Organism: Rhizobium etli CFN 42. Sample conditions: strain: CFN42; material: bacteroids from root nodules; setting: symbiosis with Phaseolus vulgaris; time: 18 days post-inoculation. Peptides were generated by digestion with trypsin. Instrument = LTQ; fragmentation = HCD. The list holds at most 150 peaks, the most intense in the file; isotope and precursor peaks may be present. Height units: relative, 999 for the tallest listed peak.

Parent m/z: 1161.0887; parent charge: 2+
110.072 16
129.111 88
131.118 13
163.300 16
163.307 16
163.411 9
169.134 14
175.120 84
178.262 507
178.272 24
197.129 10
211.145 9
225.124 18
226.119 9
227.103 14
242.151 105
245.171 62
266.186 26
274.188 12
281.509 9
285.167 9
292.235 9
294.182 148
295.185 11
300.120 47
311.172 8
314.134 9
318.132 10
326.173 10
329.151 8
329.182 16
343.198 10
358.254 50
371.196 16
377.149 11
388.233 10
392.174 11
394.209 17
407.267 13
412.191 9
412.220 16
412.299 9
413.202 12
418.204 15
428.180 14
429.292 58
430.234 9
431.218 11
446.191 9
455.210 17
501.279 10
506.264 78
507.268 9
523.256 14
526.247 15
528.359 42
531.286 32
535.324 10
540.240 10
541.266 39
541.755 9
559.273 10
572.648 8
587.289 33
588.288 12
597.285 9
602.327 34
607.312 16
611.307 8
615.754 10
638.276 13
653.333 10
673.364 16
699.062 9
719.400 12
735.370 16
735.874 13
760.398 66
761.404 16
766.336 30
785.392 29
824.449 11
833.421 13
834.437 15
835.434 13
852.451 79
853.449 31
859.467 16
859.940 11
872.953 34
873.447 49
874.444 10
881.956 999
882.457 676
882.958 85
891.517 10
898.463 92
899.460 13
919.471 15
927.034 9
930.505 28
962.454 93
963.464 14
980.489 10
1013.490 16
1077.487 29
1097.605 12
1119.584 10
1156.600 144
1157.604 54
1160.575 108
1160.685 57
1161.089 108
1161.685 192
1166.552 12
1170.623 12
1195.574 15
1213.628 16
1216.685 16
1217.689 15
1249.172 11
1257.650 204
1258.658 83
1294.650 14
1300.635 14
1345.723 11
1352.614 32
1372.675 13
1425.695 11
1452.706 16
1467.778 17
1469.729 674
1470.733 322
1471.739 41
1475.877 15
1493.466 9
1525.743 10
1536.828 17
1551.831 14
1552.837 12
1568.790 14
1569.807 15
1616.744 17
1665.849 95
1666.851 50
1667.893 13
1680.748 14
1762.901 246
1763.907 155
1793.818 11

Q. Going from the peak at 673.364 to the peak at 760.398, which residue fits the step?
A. The gap equals 87.034 and corresponds to serine (S), which has a residue mass of 87.032.

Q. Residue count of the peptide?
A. Peptide length = 22 residues.

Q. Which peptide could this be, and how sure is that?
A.
- LQSTEPPVPDTPEAVSAALNER (firm)

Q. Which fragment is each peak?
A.
mz,ion
169.134,PV-CO internal
175.120,y1
197.129,PV internal
225.124,b2-NH3
227.103,EP internal
242.151,b2
294.182,PPV internal
295.185,PPV internal isotope
300.120,STE-H2O internal
311.172,b3-H2O
314.134,PDT internal
318.132,STE internal
329.182,b3
343.198,SAAL internal
412.220,b4-H2O
413.202,b4-NH3
418.204,y3
430.234,b4
446.191,QSTE internal
506.264,PPVPD internal
507.268,PPVPD internal isotope
531.286,y4
541.266,b5-H2O
559.273,b5
602.327,y5
607.312,PPVPDT internal
673.364,y6
735.370,y14++
735.874,y14++ isotope
760.398,y7
761.404,y7 isotope
824.449,a8
833.421,y16++
834.437,b8-H2O
835.434,b8-H2O isotope
852.451,b8
853.449,b8 isotope
859.467,y8
872.953,y17-H2O++
873.447,y17-NH3++
881.956,y17++
882.457,y17++ isotope
882.958,y17++ 2nd isotope
930.505,y9
1156.600,y11
1157.604,y11 isotope
1161.089,precursor++
1257.650,y12
1258.658,y12 isotope
1372.675,y13
1452.706,y14-NH3
1469.729,y14
1470.733,y14 isotope
1471.739,y14 2nd isotope
1568.790,y15
1665.849,y16
1666.851,y16 isotope
1762.901,y17
1763.907,y17 isotope

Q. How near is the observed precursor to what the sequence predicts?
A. m/z calculated: 1161.0846. Resulting error: +3.5 ppm.

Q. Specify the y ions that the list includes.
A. y1, y3, y4, y5, y6, y7, y8, y9, y11, y12, y13, y14, y15, y16 and y17.

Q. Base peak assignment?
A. The peak at m/z 881.956 is y17++: the last 17 residues (PPVPDTPEAVSAALNER), charge 2+.